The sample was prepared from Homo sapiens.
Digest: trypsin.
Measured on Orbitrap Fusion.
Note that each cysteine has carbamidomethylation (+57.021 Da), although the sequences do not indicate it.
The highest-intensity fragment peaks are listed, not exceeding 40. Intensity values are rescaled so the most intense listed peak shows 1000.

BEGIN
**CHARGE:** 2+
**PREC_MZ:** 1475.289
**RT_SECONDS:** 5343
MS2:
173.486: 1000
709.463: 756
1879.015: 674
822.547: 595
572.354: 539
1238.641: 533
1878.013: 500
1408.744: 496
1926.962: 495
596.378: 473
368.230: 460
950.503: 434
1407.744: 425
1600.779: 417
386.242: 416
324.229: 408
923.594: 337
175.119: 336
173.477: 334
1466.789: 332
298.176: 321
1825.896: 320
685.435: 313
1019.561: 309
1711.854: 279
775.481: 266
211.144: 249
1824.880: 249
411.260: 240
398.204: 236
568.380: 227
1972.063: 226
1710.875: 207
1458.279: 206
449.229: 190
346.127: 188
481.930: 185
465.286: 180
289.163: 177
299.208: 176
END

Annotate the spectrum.
y1 at 175.119, y2 at 289.163, y5 at 572.354, y6 at 685.435, y9 at 1019.561, y13 at 1407.744, y17 at 1824.880, b3 at 299.208, b4 at 386.242, b6 at 596.378, b7 at 709.463, b8 at 822.547, b9 at 923.594, b4-18 at 368.230, b5-18 at 465.286, a6 at 568.380, parent-17^2 at 1466.789, internal-PL at 211.144, internal-SPL at 298.176, internal-PLL at 324.229, internal-SPLL at 411.260, y13 iso1 at 1408.744, y17 iso1 at 1825.896

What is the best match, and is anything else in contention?
KAVSPLLLTTTNSSEGLSMGNYIGLINR - 98%

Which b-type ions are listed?
b3, b4, b6, b7, b8 and b9.

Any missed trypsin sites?
Cleavage did not occur after K1; the total is 1.

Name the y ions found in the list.
y1, y2, y5, y6, y9, y13 and y17.

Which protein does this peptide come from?
Interferon-induced, double-stranded RNA-activated protein kinase (EIF2AK2, P19525), residues 80 to 107.